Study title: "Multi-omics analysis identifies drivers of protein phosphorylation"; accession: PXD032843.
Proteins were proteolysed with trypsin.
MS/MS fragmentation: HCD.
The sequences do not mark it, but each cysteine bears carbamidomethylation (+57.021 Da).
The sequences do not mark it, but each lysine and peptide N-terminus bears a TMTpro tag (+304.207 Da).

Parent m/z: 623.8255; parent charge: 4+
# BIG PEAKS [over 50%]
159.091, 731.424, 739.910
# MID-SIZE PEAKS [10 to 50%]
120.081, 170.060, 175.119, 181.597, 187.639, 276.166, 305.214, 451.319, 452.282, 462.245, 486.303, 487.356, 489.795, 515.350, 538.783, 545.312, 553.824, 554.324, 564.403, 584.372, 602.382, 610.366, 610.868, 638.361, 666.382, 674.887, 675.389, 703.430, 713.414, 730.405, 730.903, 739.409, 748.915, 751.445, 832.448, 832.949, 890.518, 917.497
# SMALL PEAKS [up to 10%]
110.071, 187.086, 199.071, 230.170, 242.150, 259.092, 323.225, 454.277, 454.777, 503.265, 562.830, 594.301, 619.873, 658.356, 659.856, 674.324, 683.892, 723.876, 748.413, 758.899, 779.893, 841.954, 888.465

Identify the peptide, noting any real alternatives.
PLSEWEELQAPVRS(+79.97)PITR
ID confidence: confident

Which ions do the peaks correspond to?
immonium W 159.091, y1 175.119, internal LQ 242.150, internal EE 259.092, y2 276.166, whole tag 305.214, y8-H3PO4 2+ 454.277, y8-H3PO4 2+ isotope 454.777, y4 486.303, a2 487.356, y9-H3PO4 2+ 489.795, y8 2+ 503.265, b2 515.350, y9 2+ 538.783, y10-H3PO4 2+ 553.824, y10-H3PO4 2+ isotope 554.324, b3-H2O 584.372, y10-NH3 2+ 594.301, b3 602.382, y11-H3PO4 2+ 610.366, y11-H3PO4 2+ isotope 610.868, y12-H3PO4 2+ 674.887, y12-H3PO4 2+ isotope 675.389, a4 703.430, b4-H2O 713.414, y12 2+ 723.876, b4 731.424, y13-H3PO4 2+ 739.409, y13-H3PO4 2+ isotope 739.910, y14-H3PO4 2+ 832.448, b5 917.497

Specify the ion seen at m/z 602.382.
m/z: 602.382 | Ion: b3 | Description: the first 3 residues (PLS), charge 1+